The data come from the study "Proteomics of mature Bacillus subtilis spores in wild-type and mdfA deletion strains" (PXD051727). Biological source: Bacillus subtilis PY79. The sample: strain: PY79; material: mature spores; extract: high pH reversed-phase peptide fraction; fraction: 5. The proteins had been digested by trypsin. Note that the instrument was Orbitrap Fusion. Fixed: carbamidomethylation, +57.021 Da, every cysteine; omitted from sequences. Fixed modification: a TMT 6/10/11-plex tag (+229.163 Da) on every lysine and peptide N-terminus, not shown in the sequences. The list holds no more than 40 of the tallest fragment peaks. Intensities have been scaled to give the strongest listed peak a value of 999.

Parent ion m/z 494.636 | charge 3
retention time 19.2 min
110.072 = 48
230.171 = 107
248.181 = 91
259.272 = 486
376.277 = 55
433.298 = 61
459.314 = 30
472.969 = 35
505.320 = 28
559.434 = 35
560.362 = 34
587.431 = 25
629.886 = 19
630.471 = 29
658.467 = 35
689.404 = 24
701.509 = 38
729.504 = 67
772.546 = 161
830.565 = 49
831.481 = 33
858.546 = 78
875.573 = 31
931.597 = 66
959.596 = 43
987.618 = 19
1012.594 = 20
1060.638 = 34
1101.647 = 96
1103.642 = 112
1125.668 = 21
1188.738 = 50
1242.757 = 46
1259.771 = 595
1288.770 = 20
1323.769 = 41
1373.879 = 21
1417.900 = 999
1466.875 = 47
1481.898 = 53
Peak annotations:
376.277,y_1
587.431,b_1
658.467,b_2
729.504,b_3
858.546,b_4
959.596,b_5
459.314,y_2-CH4SO
560.362,y_3-CH4SO
689.404,y_4-CH4SO
831.481,y_6-CH4SO
559.434,a_1
630.471,a_2
701.509,a_3
931.597,a_5
1481.898,precursor
230.171,intact tag
Possible identities:
1. KAAETM[+15.9949]K: 90%
Monoisotopic mass: 1480.8892 Da | Intensity explained: 19% | Bonds covered: 6 of 6 | Organism: Bacillus subtilis